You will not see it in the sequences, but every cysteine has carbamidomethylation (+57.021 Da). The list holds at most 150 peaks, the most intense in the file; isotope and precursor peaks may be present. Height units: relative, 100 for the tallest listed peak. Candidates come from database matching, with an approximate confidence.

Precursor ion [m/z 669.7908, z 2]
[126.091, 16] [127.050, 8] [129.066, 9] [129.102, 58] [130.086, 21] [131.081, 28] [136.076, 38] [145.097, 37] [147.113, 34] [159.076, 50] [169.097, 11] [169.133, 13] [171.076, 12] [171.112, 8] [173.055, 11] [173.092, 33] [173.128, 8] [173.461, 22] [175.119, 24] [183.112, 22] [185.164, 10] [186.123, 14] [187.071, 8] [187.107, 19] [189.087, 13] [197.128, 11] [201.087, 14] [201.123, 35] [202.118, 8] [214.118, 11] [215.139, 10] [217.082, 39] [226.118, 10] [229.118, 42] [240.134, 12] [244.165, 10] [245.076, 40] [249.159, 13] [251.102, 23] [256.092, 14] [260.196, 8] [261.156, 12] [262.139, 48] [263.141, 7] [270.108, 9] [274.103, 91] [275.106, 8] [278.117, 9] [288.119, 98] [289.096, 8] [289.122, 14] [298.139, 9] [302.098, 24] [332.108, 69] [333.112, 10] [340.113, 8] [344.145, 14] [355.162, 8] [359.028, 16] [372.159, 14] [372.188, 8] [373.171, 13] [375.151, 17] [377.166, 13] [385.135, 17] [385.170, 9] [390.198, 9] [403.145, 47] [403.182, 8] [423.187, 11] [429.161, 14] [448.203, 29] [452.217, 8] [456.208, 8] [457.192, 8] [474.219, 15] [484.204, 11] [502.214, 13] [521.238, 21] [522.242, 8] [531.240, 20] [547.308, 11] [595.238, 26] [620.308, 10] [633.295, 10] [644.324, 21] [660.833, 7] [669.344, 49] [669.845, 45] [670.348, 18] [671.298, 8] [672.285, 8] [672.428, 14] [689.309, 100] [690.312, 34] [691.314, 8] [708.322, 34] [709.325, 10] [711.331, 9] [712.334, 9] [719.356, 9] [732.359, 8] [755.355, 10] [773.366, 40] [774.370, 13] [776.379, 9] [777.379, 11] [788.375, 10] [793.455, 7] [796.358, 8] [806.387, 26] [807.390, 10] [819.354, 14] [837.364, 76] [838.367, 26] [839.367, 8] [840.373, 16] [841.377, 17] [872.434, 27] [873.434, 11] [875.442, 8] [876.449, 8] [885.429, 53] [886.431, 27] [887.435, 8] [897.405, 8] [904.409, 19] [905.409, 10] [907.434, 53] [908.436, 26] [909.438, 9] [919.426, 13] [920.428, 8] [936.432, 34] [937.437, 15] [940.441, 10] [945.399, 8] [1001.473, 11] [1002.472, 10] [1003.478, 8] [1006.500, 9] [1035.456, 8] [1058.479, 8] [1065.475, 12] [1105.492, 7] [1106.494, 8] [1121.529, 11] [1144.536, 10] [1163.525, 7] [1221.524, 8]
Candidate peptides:
1. TGDEVELM(+15.99)ADDK	0.99
Mods: oxidation on M8
Monoisotopic mass: 1337.5657 Da
Matched intensity: 34%
Backbone bonds with an ion: 10 of 11
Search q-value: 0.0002
Interpreted peaks:
y1-H2O: 129.10
y1-NH3: 130.09
a2: 131.08
y1: 147.11
b2: 159.08
b3-H2O: 256.09
y2: 262.14
y2 iso1: 263.14
b3: 274.10
b3 iso1: 275.11
int. GDE: 302.10
int. DEV: 344.15
a4: 375.15
y3: 377.17
b4-H2O: 385.14
b4: 403.15
y4: 448.20
a5: 474.22
b5-H2O: 484.20
b5: 502.21
y5-CH4SO: 531.24
y5: 595.24
y6-CH4SO: 644.32
y6: 708.32
y6 iso1: 709.33
y7-CH4SO: 773.37
y7-CH4SO iso1: 774.37
y7-H2O: 819.35
y7: 837.36
y7 iso1: 838.37
y7 iso2: 839.37
y8-CH4SO: 872.43
y8-CH4SO iso1: 873.43
y8: 936.43
y8 iso1: 937.44
y9-CH4SO: 1001.47
y9-CH4SO iso1: 1002.47
y9-CH4SO iso2: 1003.48
y9: 1065.48

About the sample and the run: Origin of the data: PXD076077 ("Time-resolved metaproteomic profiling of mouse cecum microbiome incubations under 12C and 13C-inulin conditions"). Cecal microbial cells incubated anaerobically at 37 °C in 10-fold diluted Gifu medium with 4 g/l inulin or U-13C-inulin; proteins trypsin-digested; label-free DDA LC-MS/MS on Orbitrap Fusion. enzyme=trypsin. Spectra were recorded on Orbitrap Fusion using HCD fragmentation.